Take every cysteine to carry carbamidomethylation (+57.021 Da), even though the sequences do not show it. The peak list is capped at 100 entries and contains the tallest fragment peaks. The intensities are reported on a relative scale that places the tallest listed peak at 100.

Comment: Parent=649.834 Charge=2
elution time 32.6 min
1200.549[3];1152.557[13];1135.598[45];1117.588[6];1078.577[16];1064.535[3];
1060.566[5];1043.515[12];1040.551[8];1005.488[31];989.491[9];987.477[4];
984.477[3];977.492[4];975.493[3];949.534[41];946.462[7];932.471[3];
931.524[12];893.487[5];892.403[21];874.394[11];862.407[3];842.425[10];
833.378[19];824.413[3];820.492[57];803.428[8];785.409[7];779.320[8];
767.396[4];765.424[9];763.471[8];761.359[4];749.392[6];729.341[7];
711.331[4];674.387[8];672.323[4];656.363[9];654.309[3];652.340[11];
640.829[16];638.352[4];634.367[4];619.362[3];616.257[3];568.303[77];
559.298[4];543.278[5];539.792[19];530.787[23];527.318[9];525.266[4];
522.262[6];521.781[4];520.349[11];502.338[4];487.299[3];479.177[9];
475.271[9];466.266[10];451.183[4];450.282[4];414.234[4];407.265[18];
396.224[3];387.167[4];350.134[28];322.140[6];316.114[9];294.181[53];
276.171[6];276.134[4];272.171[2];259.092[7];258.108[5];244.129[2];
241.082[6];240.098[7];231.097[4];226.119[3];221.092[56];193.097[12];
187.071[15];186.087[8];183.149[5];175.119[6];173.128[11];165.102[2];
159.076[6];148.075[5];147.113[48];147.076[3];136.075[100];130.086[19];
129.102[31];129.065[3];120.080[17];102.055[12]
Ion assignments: 147.113 = y1, 294.181 = y2, 407.265 = y3, 520.349 = y4, 763.471 = y6, 820.492 = y7, 949.534 = y8, 475.271 = y8^2, 1078.577 = y9, 539.792 = y9^2, 1135.598 = y10, 568.303 = y10^2, 221.092 = b2, 350.134 = b3, 479.177 = b4, 779.320 = b7, 892.403 = b8, 1005.488 = b9, 1152.557 = b10, 129.102 = y1-18, 130.086 = y1-17, 276.171 = y2-18, 502.338 = y4-18, 931.524 = y8-18, 466.266 = y8-18^2, 1060.566 = y9-18, 530.787 = y9-18^2, 1117.588 = y10-18, 559.298 = y10-18^2, 874.394 = b8-18, 987.477 = b9-18, 193.097 = a2, 322.140 = a3, 451.183 = a4, 977.492 = a9, 640.829 = parent-18^2, 159.076 = internal-GE-28, 187.071 = internal-GE, 231.097 = internal-EE-28, 241.082 = internal-EE-18, 244.129 = internal-DK, 259.092 = internal-EE, 316.114 = internal-GEE, 414.234 = internal-GDKL, 102.055 = imm(E), 120.080 = imm(F), 136.075 = imm(Y)
Putative IDs:
1. YGEEGDKLLFK (confidence 99%)
Modifications: none; Explained intensity: 76%; Bond coverage: 9 of 10; Precursor neutral mass: 1297.653 Da
Further peaks fit a co-eluting peptide: EQFQLSDFKR [z=2] - 175.119 = y1, 258.108 = b2, 450.282 = y3, 652.340 = y5, 765.424 = y6, 893.487 = y7, 1040.551 = y8

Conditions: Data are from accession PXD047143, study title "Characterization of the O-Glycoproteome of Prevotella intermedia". The sample was obtained from Prevotella intermedia ATCC 25611 = DSM 20706. Experimental condition: strain: ATCC 25611. For digestion, trypsin was used. Data acquired on Orbitrap Fusion Lumos.